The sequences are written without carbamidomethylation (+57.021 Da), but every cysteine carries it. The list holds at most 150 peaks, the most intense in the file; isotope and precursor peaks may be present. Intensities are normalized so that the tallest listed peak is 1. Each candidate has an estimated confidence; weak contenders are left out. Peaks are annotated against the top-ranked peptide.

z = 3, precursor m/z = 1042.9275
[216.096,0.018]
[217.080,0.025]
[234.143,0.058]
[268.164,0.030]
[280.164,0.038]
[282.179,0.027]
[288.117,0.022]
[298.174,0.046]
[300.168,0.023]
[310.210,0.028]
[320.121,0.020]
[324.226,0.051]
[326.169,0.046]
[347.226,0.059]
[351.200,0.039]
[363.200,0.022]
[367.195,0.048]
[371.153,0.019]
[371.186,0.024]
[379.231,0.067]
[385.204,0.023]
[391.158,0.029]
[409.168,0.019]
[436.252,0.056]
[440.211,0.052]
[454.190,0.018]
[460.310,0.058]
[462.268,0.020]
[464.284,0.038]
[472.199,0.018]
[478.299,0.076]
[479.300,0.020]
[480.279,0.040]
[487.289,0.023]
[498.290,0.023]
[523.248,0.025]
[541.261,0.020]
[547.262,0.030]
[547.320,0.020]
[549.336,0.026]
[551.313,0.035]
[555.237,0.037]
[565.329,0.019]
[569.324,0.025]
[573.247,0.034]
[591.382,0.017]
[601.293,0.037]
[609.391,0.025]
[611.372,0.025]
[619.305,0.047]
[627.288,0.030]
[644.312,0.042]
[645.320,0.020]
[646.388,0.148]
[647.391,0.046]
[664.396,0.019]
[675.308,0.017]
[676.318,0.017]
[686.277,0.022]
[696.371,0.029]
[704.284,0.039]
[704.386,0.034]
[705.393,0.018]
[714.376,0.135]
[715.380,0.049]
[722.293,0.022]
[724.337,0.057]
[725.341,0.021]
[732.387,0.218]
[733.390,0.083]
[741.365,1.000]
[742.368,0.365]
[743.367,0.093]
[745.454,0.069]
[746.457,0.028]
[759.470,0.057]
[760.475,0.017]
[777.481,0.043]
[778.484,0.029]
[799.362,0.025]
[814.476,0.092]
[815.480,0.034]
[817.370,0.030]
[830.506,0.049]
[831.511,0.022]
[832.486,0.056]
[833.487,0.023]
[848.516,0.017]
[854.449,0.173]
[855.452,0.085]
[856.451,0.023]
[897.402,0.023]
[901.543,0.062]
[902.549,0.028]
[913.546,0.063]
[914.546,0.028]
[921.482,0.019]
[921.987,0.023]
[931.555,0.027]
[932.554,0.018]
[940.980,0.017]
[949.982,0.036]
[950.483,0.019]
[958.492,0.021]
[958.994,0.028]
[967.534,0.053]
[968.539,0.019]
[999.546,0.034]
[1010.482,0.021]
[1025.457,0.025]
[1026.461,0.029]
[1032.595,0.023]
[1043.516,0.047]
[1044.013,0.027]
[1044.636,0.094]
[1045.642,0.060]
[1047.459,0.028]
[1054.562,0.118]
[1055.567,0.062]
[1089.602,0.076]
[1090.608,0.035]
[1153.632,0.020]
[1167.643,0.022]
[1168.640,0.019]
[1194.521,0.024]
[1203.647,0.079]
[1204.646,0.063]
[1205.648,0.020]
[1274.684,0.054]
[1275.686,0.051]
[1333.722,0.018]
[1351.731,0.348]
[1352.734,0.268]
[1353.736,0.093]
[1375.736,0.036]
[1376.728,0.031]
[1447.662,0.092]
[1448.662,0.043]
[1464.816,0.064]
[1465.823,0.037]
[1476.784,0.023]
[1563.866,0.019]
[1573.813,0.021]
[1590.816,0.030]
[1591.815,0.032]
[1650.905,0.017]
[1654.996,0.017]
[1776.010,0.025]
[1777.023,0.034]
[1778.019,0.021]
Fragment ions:
y5: 547.262
y6 +P: 644.312
y7 +P: 741.365
y7++: 371.186
y8 +L: 854.449
y9 +L: 967.534
y10 +S: 1054.562
y11 +V: 1153.632
y13 +PT: 1351.731
y14 +L: 1464.816
y16 +SV: 1650.905
b4: 409.168
b6 +PL: 619.305
b7 +I: 732.387
b10 +PVA: 999.546
b12 +PA: 1167.643
b16: 1563.866
b18 +VL: 1776.010
y6-NH3: 627.288
y7-NH3: 724.337
y13-H2O: 1333.722
b3-H2O: 320.121
b4-H2O: 391.158
b6-H2O: 601.293
b7-H2O: 714.376
int PVA: 268.164
int PTV-H2O: 280.164
int APL: 282.179
int PTV: 298.174
int IPV: 310.210
int PLI: 324.226
int PAPL: 379.231
int PTVS: 385.204
int PVAPA: 436.252
int PAPLV: 478.299
int PTVSL: 498.290
int PAPLVS: 565.329
int PLIPVA: 591.382
int PLVSVL: 609.391
int PTVSLL: 611.372
int PAPLV M+1: 479.300
y6 M+1: 645.320
b7-H2O M+1: 715.380
y7-NH3 M+1: 725.341
b7 M+1: 733.390
y7 M+1: 742.368
y7 M+2: 743.367
y8 M+1: 855.452
y8 M+2: 856.451
y9 M+1: 968.539
y10 M+1: 1055.567
b12 M+1: 1168.640
y13 M+1: 1352.734
y13 M+2: 1353.736
y14 M+1: 1465.823
b18 M+1: 1777.023
b18 M+2: 1778.019
Peptide call: YSSAPLIPVAPAPLVSVLPTVSLLPPPGSMR (firm)
Mods: none | Calculated monoisotopic mass: 3125.7563 Da | Cleavages seen: 16 of 30 | Source protein: Epithelial splicing regulatory protein 1 (ESRP1, A0A671UHN3) | Protein positions: 448-478 | Taxon: Sparus aurata | Precursor neutral mass: 3125.761 Da | Residues the ladder does not order: Y1-A4, P5-L6, P8-A10, P11-A12, P13-V15, P19-T20, P27-R31

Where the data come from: Organism(s): Sparus aurata. The sample: material: skin mucus; treatment: hypoxia. Proteins were subjected to digestion with trypsin. Run on Q Exactive.